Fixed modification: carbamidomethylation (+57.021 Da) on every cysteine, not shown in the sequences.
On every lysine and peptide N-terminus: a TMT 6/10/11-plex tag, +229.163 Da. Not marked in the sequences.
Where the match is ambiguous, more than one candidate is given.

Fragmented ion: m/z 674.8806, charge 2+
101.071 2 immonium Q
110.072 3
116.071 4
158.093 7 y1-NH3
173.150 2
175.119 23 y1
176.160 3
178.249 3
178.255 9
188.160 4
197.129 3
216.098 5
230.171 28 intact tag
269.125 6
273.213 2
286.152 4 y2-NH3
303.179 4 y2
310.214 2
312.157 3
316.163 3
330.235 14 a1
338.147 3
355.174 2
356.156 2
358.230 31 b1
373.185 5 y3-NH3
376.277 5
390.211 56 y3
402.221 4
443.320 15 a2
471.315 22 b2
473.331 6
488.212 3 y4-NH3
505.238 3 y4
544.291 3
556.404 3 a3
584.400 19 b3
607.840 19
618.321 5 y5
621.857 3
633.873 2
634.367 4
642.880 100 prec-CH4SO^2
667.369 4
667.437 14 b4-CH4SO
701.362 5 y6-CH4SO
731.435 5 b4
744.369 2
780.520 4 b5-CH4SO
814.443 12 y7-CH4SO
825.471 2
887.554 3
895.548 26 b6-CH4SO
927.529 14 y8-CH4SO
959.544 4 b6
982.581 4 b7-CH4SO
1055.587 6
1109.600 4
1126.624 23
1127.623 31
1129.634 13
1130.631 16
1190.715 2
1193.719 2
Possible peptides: {"QILM(ox)LDSQR": "99%"}
PTMs: oxidation on M4
Elemental formula: C54[13C]4H102N15[15N]O18S
Error: +6.2 ppm
Explained intensity: 67%
Bonds covered: 8 of 8
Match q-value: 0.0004
Protein match: Extracellular solute-binding protein family 1 (Dhaf_2583, B8FVA1)
Location: 164-172
Species: Desulfitobacterium hafniense
Observed mass: 1347.747 Da
Residues the ladder does not order: none

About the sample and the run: Biological source: Desulfitobacterium hafniense DCB-2. Sample details: strain: DCB-2; material: cells; extract: OFF-Gel peptide fraction; fraction: 04. The proteins were cleaved with trypsin. Acquisition details: instrument Orbitrap Fusion Lumos, fragmentation HCD.